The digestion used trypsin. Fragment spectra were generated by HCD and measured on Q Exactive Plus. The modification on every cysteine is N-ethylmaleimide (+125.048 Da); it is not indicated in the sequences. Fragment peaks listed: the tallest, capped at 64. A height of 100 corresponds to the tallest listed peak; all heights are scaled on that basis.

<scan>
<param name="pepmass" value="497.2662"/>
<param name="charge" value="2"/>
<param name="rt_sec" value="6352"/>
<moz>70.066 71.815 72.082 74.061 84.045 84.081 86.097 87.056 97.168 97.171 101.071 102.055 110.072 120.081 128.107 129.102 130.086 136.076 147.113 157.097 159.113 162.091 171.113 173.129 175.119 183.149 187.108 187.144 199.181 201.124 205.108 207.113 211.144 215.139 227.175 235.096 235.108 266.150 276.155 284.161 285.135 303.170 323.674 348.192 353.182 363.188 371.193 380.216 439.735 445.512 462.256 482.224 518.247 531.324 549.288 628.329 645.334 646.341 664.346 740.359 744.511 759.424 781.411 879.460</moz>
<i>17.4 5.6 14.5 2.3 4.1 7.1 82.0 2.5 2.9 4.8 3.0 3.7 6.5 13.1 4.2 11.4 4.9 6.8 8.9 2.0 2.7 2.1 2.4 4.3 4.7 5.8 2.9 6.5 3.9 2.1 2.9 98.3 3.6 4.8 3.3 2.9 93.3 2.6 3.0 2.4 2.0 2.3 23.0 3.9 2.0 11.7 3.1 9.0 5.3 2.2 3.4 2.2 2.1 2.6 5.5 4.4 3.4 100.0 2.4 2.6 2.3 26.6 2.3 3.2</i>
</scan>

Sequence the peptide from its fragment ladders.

The precursor's neutral mass is 992.518 Da, given m/z 497.2662 and charge 2+.

y series, read from the C-terminus, starting from water plus a proton (19.018):
y1 147.113: +128.095 = K
y2 276.155: +129.042 = E
y3 363.188: +87.033 = S
y4 462.256: +99.068 = V
y5 549.288: +87.032 = S
y6 646.341: +97.053 = P
y7 759.424: +113.083 = L/I
Last y -> MH+ (whole peptide): 234.10 = a mass that would fit A + Y, or F + S, or H + P

b ions read from the N-terminal end; the starting point is a proton (1.007):
b2 235.108: +234.101 = a mass that would fit A + Y, or F + S, or H + P
b3 348.192: +113.084 = L/I

Result: [234.101]LPSVSEK, incomplete where a mass is shown. I and L are not distinguished.

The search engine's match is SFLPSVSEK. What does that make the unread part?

234.101 = SF (calculated 234.100)
Total: 992.518 Da calculated, 992.518 Da from the precursor.

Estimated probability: 0.99
Labelled peaks:
70.066: Imm-P
72.082: Imm-V
84.045: Imm-E-H2O
84.081: Imm-K-NH3
86.097: Imm-L/I
102.055: Imm-E
120.081: Imm-F
129.102: y(1)-H2O
130.086: y(1)-NH3
147.113: y(1)
159.113: internal SV-CO
183.149: internal LP-CO
187.108: internal SV
207.113: a(2)
211.144: internal LP
235.108: b(2)
266.150: internal PSV-H2O
276.155: y(2)
284.161: internal PSV
323.674: y(6)++
348.192: b(3)
363.188: y(3)
371.193: internal PSVS
380.216: y(7)++
462.256: y(4)
549.288: y(5)
628.329: y(6)-H2O
646.341: y(6)
759.424: y(7)